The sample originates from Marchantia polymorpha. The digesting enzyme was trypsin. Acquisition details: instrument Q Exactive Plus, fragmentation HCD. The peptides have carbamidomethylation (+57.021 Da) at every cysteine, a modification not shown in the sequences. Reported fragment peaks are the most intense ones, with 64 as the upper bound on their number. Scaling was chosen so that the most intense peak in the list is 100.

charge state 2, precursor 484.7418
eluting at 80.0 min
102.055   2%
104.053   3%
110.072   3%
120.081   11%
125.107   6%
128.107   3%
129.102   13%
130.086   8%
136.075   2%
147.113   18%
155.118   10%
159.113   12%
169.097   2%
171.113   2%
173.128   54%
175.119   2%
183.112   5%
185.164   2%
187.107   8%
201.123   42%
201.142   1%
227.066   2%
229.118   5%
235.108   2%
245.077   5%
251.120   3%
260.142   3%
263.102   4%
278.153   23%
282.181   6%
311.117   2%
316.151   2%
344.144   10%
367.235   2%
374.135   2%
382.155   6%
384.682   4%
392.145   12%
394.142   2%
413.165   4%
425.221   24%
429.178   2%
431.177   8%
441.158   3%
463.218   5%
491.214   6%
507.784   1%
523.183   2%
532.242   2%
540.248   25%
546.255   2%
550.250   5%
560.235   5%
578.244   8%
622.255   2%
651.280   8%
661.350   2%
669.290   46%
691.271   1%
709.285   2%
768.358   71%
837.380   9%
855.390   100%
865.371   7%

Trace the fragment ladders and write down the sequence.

With m/z 484.7418 and charge 2+, the precursor has a neutral mass of 967.469 Da.

y series, C-terminal residue first, counted from water plus a proton (19.018):
y1 147.113: +128.095 = K
y2 278.153: +131.040 = M
y3 425.221: +147.068 = F
y4 540.248: +115.027 = D
y5 669.290: +129.042 = E
y6 768.358: +99.068 = V
y7 855.390: +87.032 = S
Remaining mass between the last y ion and MH+: 113.09 = L/I

The spectrum is assigned to LSVEDFMK, calculated mass 967.468 Da. Telling L from I takes more than these masses.

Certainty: 99%
Labelled peaks: 102.055 -> imm E, 104.053 -> imm M, 120.081 -> imm F, 129.102 -> y1-H2O, 130.086 -> y1-NH3, 147.113 -> y1, 159.113 -> int SV-CO, 169.097 -> int SV-H2O, 173.128 -> a2, 183.112 -> b2-H2O, 187.107 -> int SV, 201.123 -> b2, 227.066 -> int ED-H2O, 229.118 -> int VE, 235.108 -> int DF-CO, 245.077 -> int ED, 260.142 -> y2-H2O, 263.102 -> int DF, 278.153 -> y2, 282.181 -> b3-H2O, 316.151 -> int SVE, 344.144 -> int VED, 374.135 -> int EDF-H2O, 384.682 -> y6 2+, 392.145 -> int EDF, 394.142 -> int DFM, 425.221 -> y3, 431.177 -> int SVED, 491.214 -> int VEDF, 523.183 -> int EDFM, 540.248 -> y4, 651.280 -> y5-H2O, 669.290 -> y5, 768.358 -> y6, 837.380 -> y7-H2O, 855.390 -> y7